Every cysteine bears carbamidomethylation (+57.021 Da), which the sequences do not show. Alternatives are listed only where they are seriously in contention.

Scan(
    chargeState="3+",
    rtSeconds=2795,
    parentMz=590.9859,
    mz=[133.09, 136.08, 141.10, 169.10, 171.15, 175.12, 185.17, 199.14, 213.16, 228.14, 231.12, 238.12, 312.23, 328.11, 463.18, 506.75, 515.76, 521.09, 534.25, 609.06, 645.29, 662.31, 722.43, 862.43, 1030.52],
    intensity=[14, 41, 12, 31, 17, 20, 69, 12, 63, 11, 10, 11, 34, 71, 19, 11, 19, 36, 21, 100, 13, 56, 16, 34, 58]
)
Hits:
1. IVVMLGGAPASIQTEER (90%)
Elemental formula: C76H131N21O25S; Monoisotopic mass: 1769.9346 Da; Error: +0.7 ppm; Measured neutral mass: 1769.936 Da; Order not fixed by the main ion series: I1-V2, M4-A8, P9-A10, S11-I12, T14-E16
Peak annotations: y_1 = 175.12; y_4 = 534.25; y_5 = 662.31; y_7 = 862.43; y_9 = 1030.52; y_9++ = 515.76; b_2 = 213.16; b_3 = 312.23; y_5-NH3 = 645.29; y_9-H2O++ = 506.75; a_2 = 185.17; int AP-CO = 141.10; int AP = 169.10; int VV-CO = 171.15; int VV = 199.14; int LGG = 228.14; int VM = 231.12

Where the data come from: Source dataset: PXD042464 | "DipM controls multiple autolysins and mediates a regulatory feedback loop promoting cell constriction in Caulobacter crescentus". The sample analysed here came from Caulobacter vibrioides. Sample details: strain: NA1000 derivative; material: cells; extract: anti-FLAG co-immunoprecipitation after formaldehyde crosslinking. The digestion used trypsin. Fragment spectra were generated by HCD and measured on Q Exactive Plus.